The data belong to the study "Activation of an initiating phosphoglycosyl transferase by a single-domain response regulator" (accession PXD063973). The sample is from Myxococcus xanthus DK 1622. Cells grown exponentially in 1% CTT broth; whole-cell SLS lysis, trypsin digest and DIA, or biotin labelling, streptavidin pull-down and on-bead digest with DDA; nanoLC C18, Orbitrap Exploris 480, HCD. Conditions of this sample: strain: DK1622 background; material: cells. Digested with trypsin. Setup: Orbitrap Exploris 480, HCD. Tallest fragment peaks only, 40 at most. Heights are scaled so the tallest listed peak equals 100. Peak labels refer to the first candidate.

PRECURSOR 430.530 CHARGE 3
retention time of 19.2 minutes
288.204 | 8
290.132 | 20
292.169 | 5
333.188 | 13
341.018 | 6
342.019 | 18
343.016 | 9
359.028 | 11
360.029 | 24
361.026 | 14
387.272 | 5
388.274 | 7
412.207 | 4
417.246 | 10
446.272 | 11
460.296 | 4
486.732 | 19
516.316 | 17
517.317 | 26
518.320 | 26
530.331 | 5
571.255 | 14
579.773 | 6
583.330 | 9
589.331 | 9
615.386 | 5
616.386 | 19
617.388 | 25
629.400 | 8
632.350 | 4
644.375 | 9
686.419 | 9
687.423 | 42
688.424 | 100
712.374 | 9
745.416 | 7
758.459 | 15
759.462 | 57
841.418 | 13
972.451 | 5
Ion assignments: a2 at 290.132 | y5++ at 292.169 | y3 at 333.188 | y7-H2O++ at 412.207 | y4 at 446.272 | y8++ at 486.732 | y9-NH3++ at 571.255 | y9++ at 579.773 | y5 at 583.330 | y6 at 712.374 | y7 at 841.418 | y8 at 972.451
Suggested sequence: MWMEEHIGTR - confident, 99%
Modified residues: none | Theoretical neutral mass: 1288.5693 Da | Intensity explained: 20% | Backbone bonds with an ion: 7 of 9 | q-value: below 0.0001 | Protein match: Iron-sulfur cluster binding protein (MXAN_0286, Q1DFK7) | Location: 621-630 | Order not shown by the fragments: G8-R10